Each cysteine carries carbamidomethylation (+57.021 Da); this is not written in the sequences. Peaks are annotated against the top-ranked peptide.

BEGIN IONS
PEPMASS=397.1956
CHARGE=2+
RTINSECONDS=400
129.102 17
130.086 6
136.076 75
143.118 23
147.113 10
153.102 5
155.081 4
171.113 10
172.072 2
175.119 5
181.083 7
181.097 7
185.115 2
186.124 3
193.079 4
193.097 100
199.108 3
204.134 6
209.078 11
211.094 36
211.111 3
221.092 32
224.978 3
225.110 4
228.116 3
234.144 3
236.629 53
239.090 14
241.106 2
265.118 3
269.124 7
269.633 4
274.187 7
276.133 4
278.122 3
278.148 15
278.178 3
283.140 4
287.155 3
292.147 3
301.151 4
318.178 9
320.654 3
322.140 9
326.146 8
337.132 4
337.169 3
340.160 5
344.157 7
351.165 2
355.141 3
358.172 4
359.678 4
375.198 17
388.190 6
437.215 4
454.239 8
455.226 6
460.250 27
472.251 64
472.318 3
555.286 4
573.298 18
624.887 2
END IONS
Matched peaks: 147.113 is y1 +K; 204.134 is y2 +G; 318.178 is y3 +N; 375.198 is y4 +G; 472.251 is y5 +P; 236.629 is y5^2+; 573.298 is y6 +T; 287.155 is y6^2+; 221.092 is b2 +GY; 322.140 is b3 +T; 129.102 is y1-H2O; 130.086 is y1-NH3; 186.124 is y2-H2O; 301.151 is y3-NH3; 358.172 is y4-NH3; 455.226 is y5-NH3; 228.116 is y5-NH3^2+; 555.286 is y6-H2O; 278.148 is y6-H2O^2+; 359.678 is y7-H2O^2+; 193.097 is a2; 388.190 is prec-H2O^2+; 155.081 is PG internal; 171.113 is TP-CO internal; 172.072 is GN internal; 181.097 is TP-H2O internal; 199.108 is TP internal; 265.118 is YT internal; 269.124 is PGN internal; 326.146 is PGNG internal; 136.076 is imm Y
Proposed peptide: GYTPGNGK
Confidence: confident
Mods: none; Elemental formula: C34H52N10O12; Calculated mass: 792.3766 Da; Mass error: +0.0 ppm; Backbone bonds with an ion: 6 of 7; Source protein: Beta-2-glycoprotein 1 (LOC106585643, A0A1S3PIP9); Organism: Salmo salar; Neutral mass: 792.377 Da

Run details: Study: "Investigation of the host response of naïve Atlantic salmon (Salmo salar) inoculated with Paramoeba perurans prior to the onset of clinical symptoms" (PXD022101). organism=Salmo salar. Conditions of this sample: material: blood serum. Proteins were proteolysed with trypsin. Instrument and fragmentation method: Q Exactive, HCD.